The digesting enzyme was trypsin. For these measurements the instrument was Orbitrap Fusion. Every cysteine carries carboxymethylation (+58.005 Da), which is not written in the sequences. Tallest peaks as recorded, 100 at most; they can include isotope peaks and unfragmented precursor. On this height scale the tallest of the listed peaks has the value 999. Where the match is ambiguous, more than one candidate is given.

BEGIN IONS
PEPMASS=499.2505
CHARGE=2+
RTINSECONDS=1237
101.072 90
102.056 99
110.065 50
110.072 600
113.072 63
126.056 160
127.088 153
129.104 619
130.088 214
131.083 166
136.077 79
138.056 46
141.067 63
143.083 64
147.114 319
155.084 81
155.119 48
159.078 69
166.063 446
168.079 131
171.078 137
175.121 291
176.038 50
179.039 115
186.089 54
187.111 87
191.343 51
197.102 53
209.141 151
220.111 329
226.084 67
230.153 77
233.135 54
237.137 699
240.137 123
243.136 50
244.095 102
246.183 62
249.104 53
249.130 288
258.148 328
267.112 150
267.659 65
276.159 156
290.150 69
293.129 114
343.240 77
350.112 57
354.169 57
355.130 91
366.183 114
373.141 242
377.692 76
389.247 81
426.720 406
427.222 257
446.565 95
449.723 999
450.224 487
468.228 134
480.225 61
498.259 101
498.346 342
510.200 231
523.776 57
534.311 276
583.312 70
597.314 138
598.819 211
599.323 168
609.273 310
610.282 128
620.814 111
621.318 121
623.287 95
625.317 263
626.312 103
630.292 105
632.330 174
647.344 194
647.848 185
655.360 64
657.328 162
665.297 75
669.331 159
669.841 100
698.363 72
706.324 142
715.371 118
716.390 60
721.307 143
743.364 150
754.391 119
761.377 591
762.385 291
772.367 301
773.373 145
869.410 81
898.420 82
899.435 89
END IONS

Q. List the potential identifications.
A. {"VHENEIT[Formyl]K": 0.90}

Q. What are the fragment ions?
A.
m/z 147.114: y1+ +K
m/z 276.159: y2+ +T[Formyl]
m/z 389.247: y3+ +I
m/z 632.330: y5+ +NE
m/z 761.377: y6+ +E
m/z 449.723: y7++ +H
m/z 237.137: b2+ +VH
m/z 366.183: b3+ +E
m/z 480.225: b4+ +N
m/z 609.273: b5+ +E
m/z 129.104: y1-H2O+
m/z 130.088: y1-NH3+
m/z 258.148: y2-H2O+
m/z 743.364: y6-H2O+
m/z 209.141: a2+
m/z 355.130: int ENE-H2O
m/z 373.141: int ENE
m/z 510.200: int HENE
m/z 102.056: E immonium
m/z 110.072: H immonium
m/z 450.224: y7++ isotope
m/z 762.385: y6+ isotope

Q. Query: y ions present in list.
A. y1, y2, y3, y5, y6 and y7.

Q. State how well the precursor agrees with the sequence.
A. Using the theoretical m/z of 499.2511, one obtains an error of -1.2 ppm.

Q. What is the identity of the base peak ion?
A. The annotation at m/z 449.723 is y7++, which stands for the last 7 residues (HENEITK), charge 2+.